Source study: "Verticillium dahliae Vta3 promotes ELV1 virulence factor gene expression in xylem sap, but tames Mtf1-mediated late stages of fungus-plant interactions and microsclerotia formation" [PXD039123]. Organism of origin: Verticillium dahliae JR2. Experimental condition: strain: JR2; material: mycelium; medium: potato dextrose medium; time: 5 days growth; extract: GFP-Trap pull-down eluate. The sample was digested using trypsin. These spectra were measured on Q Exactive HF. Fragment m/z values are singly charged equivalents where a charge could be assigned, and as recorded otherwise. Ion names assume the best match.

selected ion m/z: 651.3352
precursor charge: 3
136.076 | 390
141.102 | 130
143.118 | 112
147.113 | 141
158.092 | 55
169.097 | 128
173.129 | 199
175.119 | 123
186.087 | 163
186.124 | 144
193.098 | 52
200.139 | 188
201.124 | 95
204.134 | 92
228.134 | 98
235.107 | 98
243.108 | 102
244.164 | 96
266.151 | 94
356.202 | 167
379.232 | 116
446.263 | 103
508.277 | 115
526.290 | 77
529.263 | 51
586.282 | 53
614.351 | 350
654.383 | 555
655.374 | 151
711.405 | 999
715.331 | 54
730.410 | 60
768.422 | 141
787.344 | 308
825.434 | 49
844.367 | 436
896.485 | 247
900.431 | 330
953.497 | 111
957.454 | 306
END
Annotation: {"711.405": "y6", "614.351": "y5", "900.431": "b8", "787.344": "b7", "896.485": "y8", "356.202": "y6 2+", "147.113": "y1", "379.232": "int(PPAL)", "953.497": "y9", "446.263": "y3", "243.108": "int(GAN)", "228.134": "int(VGA)", "266.151": "int(PPA)", "529.263": "b5", "825.434": "y7"}
Interpretation: DGEKVEEIVGANPPALE[Carbamidomethyl]K
How sure: 35%
Alternative assignments: DGEKVEEIVGANPPALEK[Carbamidomethyl] (30%)
Observed mass: 1950.984 Da